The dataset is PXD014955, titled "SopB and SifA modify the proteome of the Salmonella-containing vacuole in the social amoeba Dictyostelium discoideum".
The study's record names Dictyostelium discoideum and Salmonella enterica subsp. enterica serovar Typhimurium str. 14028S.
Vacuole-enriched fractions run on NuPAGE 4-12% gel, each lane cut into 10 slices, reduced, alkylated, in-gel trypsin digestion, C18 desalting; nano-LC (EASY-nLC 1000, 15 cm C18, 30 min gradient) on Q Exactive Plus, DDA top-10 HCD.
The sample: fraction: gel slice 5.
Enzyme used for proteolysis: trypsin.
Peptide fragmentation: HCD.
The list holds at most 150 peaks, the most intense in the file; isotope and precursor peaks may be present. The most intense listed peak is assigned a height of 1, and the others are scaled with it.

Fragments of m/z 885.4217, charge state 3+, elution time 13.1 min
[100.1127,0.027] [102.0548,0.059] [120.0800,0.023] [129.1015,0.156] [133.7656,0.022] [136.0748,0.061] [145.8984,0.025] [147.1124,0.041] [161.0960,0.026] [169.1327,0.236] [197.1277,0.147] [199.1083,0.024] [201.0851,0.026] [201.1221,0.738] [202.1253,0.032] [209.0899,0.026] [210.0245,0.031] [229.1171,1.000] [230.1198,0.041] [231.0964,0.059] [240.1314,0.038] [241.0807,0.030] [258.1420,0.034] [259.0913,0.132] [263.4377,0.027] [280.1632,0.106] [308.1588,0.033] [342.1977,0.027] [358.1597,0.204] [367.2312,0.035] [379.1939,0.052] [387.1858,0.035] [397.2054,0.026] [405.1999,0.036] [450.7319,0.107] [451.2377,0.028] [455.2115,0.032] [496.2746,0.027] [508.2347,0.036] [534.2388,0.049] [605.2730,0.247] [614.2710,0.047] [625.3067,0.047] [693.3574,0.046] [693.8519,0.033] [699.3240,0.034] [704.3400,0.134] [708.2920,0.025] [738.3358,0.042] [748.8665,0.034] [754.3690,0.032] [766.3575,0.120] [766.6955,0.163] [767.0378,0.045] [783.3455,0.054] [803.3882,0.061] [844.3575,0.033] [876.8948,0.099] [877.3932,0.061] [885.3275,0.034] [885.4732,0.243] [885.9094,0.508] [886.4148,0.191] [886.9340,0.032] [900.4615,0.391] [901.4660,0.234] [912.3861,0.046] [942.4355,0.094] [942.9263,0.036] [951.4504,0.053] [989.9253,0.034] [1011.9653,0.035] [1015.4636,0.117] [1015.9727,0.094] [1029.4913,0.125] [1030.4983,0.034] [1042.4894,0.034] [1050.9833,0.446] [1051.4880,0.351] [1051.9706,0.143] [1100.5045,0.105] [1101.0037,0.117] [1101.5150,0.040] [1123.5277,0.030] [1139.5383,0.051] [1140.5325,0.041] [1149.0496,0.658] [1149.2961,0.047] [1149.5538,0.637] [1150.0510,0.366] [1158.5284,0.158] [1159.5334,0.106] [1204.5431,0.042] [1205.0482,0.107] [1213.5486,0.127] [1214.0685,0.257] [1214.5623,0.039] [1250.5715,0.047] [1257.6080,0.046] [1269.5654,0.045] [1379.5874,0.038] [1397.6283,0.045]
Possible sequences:
1. VEEPVAEQEEEKVEEPVVAEEEK - 0.99
Theoretical neutral mass: 2653.2494 Da
Precursor error: -2.3 ppm
Explained intensity: 72%
Bonds covered: 16 of 22
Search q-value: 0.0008
Precursor neutral mass: 2653.243 Da
Identified fragments:
147.1124: y1
405.1999: y3
534.2388: y4
605.2730: y5
704.3400: y6
900.4615: y8
450.7319: y8^2+
1029.4913: y9
1158.5284: y10
1257.6080: y11
693.3574: y12^2+
1015.4636: y17^2+
1050.9833: y18^2+
1100.5045: y19^2+
1149.0496: y20^2+
1213.5486: y21^2+
229.1171: b2
358.1597: b3
455.2115: b4
625.3067: b6
754.3690: b7
1269.5654: b11
1397.6283: b12
699.3240: b12^2+
748.8665: b13^2+
129.1015: y1-H2O
258.1420: y2-H2O
387.1858: y3-H2O
942.4355: y16-NH3^2+
1042.4894: y18-NH3^2+
1204.5431: y21-H2O^2+
1205.0482: y21-NH3^2+
201.1221: a2
169.1327: int. PV-CO
197.1277: int. PV
201.0851: int. AE
231.0964: int. EE-CO
241.0807: int. EE-H2O
259.0913: int. EE
367.2312: int. PVVA
397.2054: int. EPVA
496.2746: int. PVVAE
102.0548: imm. E
202.1253: a2 13C
230.1198: b2 13C
451.2377: y8^2+ 13C
901.4660: y8 13C
1015.9727: y17^2+ 13C
1030.4983: y9 13C
1051.4880: y18^2+ 13C
1101.0037: y19^2+ 13C
1101.5150: y19^2+ 13C2
1149.5538: y20^2+ 13C
1150.0510: y20^2+ 13C2
1159.5334: y10 13C